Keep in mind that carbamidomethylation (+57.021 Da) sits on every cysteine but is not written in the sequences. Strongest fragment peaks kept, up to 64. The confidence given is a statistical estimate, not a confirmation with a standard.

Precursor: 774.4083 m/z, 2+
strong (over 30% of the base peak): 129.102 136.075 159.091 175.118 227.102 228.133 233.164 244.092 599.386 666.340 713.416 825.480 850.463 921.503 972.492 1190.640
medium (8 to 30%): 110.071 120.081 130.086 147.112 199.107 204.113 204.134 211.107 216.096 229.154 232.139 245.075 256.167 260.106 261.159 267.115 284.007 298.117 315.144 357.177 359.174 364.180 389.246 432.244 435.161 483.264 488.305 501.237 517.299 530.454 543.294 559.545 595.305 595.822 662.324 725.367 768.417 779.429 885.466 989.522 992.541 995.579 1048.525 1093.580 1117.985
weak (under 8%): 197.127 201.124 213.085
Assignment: INEPTAAALAYGLDK as its M+1 isotope (fairly confident)
Modifications: none
Chemical formula: C69H111N17O23
Calculated monoisotopic mass: 1545.8039 Da
Matched intensity: 36%
Bond coverage: 11 of 14
Neutral mass: 1546.802 Da (M+1 peak)
Fragment ions:
y1 +K	147.112
y4 +GLD	432.244
y5 +Y	595.305
y6 +A	666.340
y7 +L	779.429
y8 +A	850.463
y9 +A	921.503
y10 +A	992.541
y11 +T	1093.580
y12 +P	1190.640
y12++	595.822
b2 +IN	228.133
b3 +E	357.177
y1-H2O	129.102
y1-NH3	130.086
b2-NH3	211.107
imm(Y)	136.075

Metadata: Species of origin: Homo sapiens. How were the ions fragmented? By HCD.